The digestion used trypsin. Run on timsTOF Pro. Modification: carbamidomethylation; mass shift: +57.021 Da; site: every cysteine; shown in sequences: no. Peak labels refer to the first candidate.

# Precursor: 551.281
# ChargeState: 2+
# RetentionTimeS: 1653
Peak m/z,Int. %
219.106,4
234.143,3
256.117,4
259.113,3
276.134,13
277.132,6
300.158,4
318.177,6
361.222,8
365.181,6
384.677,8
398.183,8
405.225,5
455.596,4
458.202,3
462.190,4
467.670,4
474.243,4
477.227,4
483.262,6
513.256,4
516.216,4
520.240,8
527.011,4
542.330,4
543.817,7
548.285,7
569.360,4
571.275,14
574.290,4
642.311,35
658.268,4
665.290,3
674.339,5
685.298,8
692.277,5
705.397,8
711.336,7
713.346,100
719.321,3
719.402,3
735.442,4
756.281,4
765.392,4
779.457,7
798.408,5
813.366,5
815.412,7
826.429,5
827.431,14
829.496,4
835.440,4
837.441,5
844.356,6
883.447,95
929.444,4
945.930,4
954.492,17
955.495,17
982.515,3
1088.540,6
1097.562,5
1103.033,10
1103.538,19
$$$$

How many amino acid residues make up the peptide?
11 amino acid residues.

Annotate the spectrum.
234.143 y(2) +SK, 571.275 y(5) +YSS, 642.311 y(6) +A, 713.346 y(7) +A, 826.429 y(8) +L, 883.447 y(9) +G, 954.492 y(10) +A, 276.134 b(3) +FAG, 277.132 y(5)-H2O^2, 955.495 y(10) M+1

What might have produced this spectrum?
{"FAGLAAYSSSK": 0.99}